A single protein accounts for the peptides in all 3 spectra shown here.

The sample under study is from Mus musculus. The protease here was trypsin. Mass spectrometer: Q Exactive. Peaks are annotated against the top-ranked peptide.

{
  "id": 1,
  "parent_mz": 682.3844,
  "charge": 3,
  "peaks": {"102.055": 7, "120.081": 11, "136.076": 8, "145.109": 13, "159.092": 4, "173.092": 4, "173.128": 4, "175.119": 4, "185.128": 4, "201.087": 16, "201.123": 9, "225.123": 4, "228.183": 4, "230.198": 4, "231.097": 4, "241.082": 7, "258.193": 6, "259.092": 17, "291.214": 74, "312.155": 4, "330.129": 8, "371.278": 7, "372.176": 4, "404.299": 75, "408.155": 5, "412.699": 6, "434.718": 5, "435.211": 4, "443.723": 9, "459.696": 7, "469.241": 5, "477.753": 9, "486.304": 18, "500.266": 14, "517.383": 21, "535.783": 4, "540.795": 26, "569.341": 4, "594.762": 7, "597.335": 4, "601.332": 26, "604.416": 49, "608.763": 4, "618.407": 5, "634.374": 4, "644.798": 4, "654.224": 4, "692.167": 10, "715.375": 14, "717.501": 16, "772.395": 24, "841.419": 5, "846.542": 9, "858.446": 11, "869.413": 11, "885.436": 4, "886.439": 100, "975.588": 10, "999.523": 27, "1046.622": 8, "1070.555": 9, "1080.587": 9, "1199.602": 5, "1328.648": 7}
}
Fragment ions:
m/z 102.055: immonium E
m/z 145.109: whole tag
m/z 173.092: AE-CO internal
m/z 173.128: LS-CO internal
m/z 185.128: IA internal
m/z 201.087: AE internal
m/z 201.123: LS internal
m/z 230.198: a1
m/z 231.097: EE-CO internal
m/z 241.082: EE-H2O internal
m/z 258.193: b1
m/z 259.092: EE internal
m/z 291.214: y1
m/z 330.129: AEE internal
m/z 371.278: b2
m/z 372.176: EEL internal
m/z 404.299: y2
m/z 486.304: b3
m/z 517.383: y3
m/z 601.332: b4
m/z 604.416: y4
m/z 715.375: b5
m/z 717.501: y5
m/z 772.395: b6
m/z 846.542: y6
m/z 858.446: a7
m/z 869.413: b7-NH3
m/z 886.439: b7
m/z 975.588: y7
m/z 999.523: b8
m/z 1046.622: y8
m/z 1070.555: b9
m/z 1199.602: b10
m/z 1328.648: b11
What it could be: {"(itraq4)-LLDDNGNIAEELSILK(itraq4)": "99%"}

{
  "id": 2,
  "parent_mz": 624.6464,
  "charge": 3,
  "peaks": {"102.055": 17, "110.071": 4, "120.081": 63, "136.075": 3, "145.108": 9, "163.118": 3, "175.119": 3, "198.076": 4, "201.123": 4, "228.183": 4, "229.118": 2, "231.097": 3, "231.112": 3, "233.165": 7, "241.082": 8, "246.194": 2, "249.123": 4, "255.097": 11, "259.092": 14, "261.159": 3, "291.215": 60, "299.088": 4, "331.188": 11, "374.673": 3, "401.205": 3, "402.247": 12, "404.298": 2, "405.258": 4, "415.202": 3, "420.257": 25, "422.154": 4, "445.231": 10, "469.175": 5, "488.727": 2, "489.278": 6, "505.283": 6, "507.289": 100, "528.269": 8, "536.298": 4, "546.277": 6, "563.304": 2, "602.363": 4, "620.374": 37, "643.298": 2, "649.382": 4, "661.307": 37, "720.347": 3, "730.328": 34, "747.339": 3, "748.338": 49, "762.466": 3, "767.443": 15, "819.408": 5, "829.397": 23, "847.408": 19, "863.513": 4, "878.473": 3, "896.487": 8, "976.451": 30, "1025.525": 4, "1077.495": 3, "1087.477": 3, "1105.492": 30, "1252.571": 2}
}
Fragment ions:
m/z 102.055: immonium E
m/z 120.081: immonium F
m/z 145.108: whole tag
m/z 201.123: LS internal
m/z 229.118: VE internal
m/z 231.097: EE-CO internal
m/z 233.165: FL-CO internal
m/z 241.082: EE-H2O internal
m/z 259.092: EE internal
m/z 261.159: FL internal
m/z 291.215: y1
m/z 331.188: b1
m/z 402.247: y2-H2O
m/z 420.257: y2
m/z 445.231: b2
m/z 489.278: y3-H2O
m/z 507.289: y3
m/z 528.269: b3-H2O
m/z 546.277: b3
m/z 602.363: y4-H2O
m/z 620.374: y4
m/z 643.298: b4-H2O
m/z 661.307: b4
m/z 720.347: a5
m/z 730.328: b5-H2O
m/z 748.338: b5
m/z 767.443: y5
m/z 819.408: a6
m/z 829.397: b6-H2O
m/z 847.408: b6
m/z 878.473: y6-H2O
m/z 896.487: y6
m/z 976.451: b7
m/z 1025.525: y7
m/z 1077.495: a8
m/z 1087.477: b8-H2O
m/z 1105.492: b8
m/z 1252.571: b9
What it could be: {"(itraq4)-WNTDSVEEFLSEK(itraq4)": "99%"}

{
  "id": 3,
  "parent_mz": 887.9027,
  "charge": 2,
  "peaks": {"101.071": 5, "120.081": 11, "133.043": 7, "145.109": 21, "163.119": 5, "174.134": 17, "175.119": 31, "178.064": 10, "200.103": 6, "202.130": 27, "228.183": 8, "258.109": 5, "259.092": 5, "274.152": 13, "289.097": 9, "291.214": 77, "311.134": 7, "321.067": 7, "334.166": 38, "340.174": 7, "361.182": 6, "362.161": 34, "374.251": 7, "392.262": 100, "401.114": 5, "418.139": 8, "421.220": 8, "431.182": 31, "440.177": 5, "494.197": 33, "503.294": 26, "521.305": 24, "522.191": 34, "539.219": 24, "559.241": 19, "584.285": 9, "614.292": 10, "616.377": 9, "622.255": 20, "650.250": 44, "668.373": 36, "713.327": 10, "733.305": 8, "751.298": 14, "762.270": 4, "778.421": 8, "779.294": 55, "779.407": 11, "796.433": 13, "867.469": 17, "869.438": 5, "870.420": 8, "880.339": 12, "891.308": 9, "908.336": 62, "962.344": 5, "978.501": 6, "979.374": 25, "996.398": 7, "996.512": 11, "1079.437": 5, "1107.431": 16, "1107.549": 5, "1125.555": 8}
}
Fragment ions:
m/z 101.071: immonium Q
m/z 120.081: immonium F
m/z 133.043: immonium C(cam)
m/z 145.109: whole tag
m/z 174.134: a1
m/z 200.103: AQ internal
m/z 202.130: b1
m/z 258.109: QE internal
m/z 259.092: EE internal
m/z 289.097: C(cam)Q internal
m/z 291.214: y1
m/z 321.067: C(cam)C(cam) internal
m/z 334.166: a2
m/z 362.161: b2
m/z 374.251: y2-H2O
m/z 392.262: y2
m/z 418.139: C(cam)QE internal
m/z 494.197: a3
m/z 503.294: y3-H2O
m/z 521.305: y3
m/z 522.191: b3
m/z 622.255: a4
m/z 650.250: b4
m/z 668.373: y4
m/z 751.298: a5
m/z 762.270: b5-NH3
m/z 778.421: y5-H2O
m/z 779.294: b5
m/z 779.407: y5-NH3
m/z 796.433: y5
m/z 867.469: y6
m/z 880.339: a6
m/z 891.308: b6-NH3
m/z 908.336: b6
m/z 962.344: b7-NH3
m/z 978.501: y7-H2O
m/z 979.374: b7
m/z 996.512: y7
m/z 1079.437: a8
m/z 1107.431: b8
m/z 1107.549: y8-H2O
m/z 1125.555: y8
What it could be: {"(itraq4)-GC(cam)C(cam)QEEAQFETK(itraq4)": "99%"}

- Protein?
  Selenoprotein F (Selenof, Q9ERR7).

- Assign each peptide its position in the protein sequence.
  GCCQEEAQFETK (69-80), LLDDNGNIAEELSILK (130-145), WNTDSVEEFLSEK (146-158).

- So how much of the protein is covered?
  That is 41 of 162 residues, so 25%.